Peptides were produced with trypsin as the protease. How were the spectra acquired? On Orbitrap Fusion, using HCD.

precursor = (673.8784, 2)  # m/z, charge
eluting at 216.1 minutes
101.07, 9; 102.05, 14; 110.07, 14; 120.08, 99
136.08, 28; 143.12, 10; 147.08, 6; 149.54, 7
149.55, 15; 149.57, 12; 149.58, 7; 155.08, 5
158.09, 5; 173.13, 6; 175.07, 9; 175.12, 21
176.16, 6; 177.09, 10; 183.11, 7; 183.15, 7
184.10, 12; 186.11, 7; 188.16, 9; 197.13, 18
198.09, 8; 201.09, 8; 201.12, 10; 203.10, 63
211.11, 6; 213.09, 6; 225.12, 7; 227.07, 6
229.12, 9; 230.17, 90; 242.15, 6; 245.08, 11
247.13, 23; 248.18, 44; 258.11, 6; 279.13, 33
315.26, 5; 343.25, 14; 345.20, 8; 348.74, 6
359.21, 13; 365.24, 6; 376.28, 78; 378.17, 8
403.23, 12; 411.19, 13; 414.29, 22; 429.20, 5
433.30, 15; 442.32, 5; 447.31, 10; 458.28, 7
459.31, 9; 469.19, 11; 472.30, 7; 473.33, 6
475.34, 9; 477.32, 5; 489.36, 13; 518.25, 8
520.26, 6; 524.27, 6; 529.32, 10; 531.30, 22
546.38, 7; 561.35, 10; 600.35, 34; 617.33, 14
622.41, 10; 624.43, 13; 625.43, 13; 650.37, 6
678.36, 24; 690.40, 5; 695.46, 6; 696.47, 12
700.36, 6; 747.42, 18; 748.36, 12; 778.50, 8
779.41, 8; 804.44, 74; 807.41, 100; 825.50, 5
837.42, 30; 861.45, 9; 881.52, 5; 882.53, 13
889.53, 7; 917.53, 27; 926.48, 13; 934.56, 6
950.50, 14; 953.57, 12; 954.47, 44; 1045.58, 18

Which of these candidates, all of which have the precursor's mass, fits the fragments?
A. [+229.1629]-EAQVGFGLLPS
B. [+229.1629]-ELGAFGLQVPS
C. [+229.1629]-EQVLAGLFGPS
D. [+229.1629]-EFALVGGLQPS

Candidate B. b and y ions matched to peaks: 5 for A, 9 for B, 2 for C and 3 for D.

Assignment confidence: firm
Peak annotations:
* 101.07 = immonium Q
* 102.05 = immonium E
* 120.08 = immonium F
* 203.10 = y2
* 230.17 = cleaved tag
* 242.15 = int LGA
* 359.21 = b1
* 472.30 = b2
* 529.32 = b3
* 600.35 = b4
* 747.42 = b5
* 804.44 = b6
* 889.53 = a7
* 917.53 = b7
* 1045.58 = b8